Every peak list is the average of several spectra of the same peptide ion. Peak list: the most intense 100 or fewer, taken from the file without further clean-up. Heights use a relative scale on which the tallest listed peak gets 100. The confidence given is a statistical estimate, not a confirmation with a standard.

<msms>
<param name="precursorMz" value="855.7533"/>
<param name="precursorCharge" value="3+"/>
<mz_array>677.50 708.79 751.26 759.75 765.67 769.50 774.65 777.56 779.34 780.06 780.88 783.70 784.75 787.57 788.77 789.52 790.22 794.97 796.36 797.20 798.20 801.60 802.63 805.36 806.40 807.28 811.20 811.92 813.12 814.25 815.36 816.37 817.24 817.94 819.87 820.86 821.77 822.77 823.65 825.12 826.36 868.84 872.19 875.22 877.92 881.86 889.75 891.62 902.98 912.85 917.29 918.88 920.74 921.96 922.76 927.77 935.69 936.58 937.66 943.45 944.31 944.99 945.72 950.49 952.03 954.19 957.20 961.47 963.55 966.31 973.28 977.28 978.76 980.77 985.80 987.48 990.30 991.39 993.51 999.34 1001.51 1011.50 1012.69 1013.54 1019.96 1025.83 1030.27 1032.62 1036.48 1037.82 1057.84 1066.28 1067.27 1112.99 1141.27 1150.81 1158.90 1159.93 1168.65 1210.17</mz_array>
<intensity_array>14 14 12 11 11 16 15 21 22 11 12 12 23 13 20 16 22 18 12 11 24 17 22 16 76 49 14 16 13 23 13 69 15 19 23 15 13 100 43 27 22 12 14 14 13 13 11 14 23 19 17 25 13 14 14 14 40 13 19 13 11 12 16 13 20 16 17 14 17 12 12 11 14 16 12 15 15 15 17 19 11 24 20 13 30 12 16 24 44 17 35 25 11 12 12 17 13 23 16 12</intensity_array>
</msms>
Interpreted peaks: 806.40 is y7+; 816.37 is b14++; 807.28 is y7+ isotope; 1036.48 is y9+; 935.69 is y16++; 1011.50 is b9+; 944.99 is b16++
Peptide: ELPVKEESVFEELTEEDQSVTK (confidence 99%)
Modifications: none
Chemical formula: C111H177N25O44
Cleavages seen: 6 of 21
Order not shown by the fragments: E1-E6, E7-V9, F10-L13, D17-K22

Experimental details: Sample source (organism): Plasmodium falciparum. Fragmentation was carried out by CID. The fragment scans are low resolution (about ±0.5 m/z).